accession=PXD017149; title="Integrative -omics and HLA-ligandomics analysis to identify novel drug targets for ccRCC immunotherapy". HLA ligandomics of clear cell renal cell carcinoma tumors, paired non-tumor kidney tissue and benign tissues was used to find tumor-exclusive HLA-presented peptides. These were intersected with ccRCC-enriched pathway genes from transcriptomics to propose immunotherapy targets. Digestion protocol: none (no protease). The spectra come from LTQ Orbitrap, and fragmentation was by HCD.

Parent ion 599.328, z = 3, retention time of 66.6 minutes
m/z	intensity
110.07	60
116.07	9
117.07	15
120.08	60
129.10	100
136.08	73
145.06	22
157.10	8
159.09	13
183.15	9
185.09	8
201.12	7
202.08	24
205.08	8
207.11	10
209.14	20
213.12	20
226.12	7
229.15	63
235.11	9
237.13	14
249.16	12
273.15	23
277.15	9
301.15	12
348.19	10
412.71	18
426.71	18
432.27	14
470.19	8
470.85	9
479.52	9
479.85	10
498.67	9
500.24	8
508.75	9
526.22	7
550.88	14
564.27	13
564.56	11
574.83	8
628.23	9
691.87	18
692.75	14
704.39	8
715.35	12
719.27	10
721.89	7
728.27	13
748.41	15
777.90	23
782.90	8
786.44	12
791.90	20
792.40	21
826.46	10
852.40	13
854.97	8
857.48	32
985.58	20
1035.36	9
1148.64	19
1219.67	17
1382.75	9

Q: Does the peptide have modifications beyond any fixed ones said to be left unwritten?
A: The answer is no.

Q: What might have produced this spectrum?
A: SGGVIYAYKALRALQDA [confident]

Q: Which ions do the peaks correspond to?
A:
ion	m/z
y2	205.08
y7	786.44
y8	857.48
y9	985.58
y10	1148.64
y10(2+)	574.83
y11	1219.67
y12	1382.75
y12(2+)	691.87
y13(2+)	748.41
y15(2+)	826.46
y16(2+)	854.97
b2	145.06
b3	202.08
b4	301.15
a2	117.07
a4	273.15
internal-IYA	348.19
imm. Y	136.08